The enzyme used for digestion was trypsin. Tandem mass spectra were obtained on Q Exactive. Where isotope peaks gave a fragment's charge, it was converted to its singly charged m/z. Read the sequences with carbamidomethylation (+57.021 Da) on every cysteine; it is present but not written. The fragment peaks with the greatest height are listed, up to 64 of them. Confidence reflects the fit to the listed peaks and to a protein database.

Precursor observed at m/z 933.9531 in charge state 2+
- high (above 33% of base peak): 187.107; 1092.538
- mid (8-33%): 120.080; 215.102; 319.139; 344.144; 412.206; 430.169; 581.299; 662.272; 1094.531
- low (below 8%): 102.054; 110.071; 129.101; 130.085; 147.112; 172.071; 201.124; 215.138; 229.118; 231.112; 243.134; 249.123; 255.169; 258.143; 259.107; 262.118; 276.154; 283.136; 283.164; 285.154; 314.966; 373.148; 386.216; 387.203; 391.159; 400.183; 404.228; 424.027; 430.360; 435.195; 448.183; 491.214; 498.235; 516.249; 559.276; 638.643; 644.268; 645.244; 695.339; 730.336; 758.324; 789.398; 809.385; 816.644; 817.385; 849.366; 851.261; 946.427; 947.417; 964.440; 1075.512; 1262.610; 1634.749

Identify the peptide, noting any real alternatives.
DVEFNGIPSVNNPAHEK
Confidence: 99%

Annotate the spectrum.
Imm-E 102.054 | Imm-H 110.071 | Imm-F 120.080 | y_1-H2O 129.101 | y_1-NH3 130.085 | y_1 147.112 | internal NG 172.071 | a_2 187.107 | internal VE-CO 201.124 | b_2 215.102 | internal VE 229.118 | y_2-H2O 258.143 | internal FN 262.118 | y_2 276.154 | internal NGI 285.154 | internal FNG 319.139 | b_3 344.144 | internal EFN-H2O 373.148 | internal EFN 391.159 | internal PAHE 435.195 | internal EFNG 448.183 | b_4 491.214 | y_5 581.299 | b_6-H2O 644.268 | b_6-NH3 645.244 | b_6 662.272 | y_6 695.339 | b_7-NH3 758.324 | y_7 809.385 | y_10-NH3 1075.512 | y_10 1092.538

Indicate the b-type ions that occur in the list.
b2, b3, b4 and b6.

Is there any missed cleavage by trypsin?
Zero.

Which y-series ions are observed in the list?
y1, y2, y5, y6, y7 and y10.